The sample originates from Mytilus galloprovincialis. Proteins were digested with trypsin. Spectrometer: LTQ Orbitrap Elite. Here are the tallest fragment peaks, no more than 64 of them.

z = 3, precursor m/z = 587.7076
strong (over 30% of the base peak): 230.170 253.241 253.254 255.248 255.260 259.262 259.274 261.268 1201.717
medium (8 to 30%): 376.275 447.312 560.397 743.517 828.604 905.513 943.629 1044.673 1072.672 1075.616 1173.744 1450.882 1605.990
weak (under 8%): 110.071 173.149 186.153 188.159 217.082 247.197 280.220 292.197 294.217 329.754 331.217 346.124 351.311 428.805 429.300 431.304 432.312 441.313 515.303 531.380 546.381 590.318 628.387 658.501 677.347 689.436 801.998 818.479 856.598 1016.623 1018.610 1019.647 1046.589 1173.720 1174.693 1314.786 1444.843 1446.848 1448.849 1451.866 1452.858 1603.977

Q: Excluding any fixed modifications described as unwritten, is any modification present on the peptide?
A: Yes, it is modified: a TMT 6/10/11-plex tag on the N-terminus, a TMT 6/10/11-plex tag on K1 and a TMT 6/10/11-plex tag on K10.

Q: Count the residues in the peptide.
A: Length: 10 residues.

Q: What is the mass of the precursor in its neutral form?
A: Result 1760.101 Da; calc: (m/z − 1.00728) × 3.

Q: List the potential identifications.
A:
#1 [+229.1629]-K[+229.1629]VGISEEIAK[+229.1629] (confidence 0.99)

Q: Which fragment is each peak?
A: 376.275 (y1 +K[+229.1629]), 447.312 (y2 +A), 560.397 (y3 +I), 689.436 (y4 +E), 818.479 (y5 +E), 905.513 (y6 +S), 1018.610 (y7 +I), 1075.616 (y8 +G), 1174.693 (y9 +V), 294.217 (b1++ +[+229.1629]-K[+229.1629]), 743.517 (b3 +VG), 856.598 (b4 +I), 428.805 (b4++), 943.629 (b5 +S), 1072.672 (b6 +E), 1201.717 (b7 +E), 1314.786 (b8 +I), 429.300 (y2-H2O), 658.501 (a2), 828.604 (a4), 1044.673 (a6), 1173.720 (a7), 346.124 (internal SEE), 230.170 (intact tag)

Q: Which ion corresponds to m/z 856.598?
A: It is b4 at m/z 856.598: the first 4 residues (KVGI), charge 1+.

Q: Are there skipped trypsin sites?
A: Total missed: 1 (after K1).

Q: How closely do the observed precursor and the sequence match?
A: Calculated m/z: 587.7078; error: -0.4 ppm.

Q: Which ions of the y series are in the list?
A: y1, y2, y3, y4, y5, y6, y7, y8 and y9.